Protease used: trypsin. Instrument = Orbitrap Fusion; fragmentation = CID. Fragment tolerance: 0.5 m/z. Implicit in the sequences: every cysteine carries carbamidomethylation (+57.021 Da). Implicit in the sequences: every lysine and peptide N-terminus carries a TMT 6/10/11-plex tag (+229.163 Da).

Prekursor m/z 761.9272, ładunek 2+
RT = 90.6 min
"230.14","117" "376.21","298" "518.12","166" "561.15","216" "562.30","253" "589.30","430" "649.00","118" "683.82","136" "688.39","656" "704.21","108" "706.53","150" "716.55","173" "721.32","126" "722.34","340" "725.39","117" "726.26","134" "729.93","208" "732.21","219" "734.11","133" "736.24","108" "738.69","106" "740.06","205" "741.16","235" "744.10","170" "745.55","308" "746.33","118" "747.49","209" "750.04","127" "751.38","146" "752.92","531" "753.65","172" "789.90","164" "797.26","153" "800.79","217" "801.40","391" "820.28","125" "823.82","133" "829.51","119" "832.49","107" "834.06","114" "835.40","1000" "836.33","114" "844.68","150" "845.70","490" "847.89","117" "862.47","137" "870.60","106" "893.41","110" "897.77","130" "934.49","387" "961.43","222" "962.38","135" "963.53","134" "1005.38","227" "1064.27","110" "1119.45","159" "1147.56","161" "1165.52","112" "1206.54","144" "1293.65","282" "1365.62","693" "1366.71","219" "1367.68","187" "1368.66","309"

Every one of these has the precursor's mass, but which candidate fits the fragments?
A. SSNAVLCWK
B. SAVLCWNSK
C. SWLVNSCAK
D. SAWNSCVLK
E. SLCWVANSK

Answer: A
How many b and y ions match? 14 for A, 3 for B, 4 for C, 5 for D and 4 for E.

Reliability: 0.99
Assigned peaks: 376.21 [y1 or a2], 518.12 [b3], 562.30 [y2], 589.30 [b4], 688.39 [b5], 722.34 [y3], 752.92 [prec-18^2+], 801.40 [b6], 835.40 [y4], 836.33 [y4 13C], 934.49 [y5], 961.43 [b7], 962.38 [b7 13C], 1005.38 [y6], 1119.45 [y7 or a8], 1147.56 [b8], 1206.54 [y8]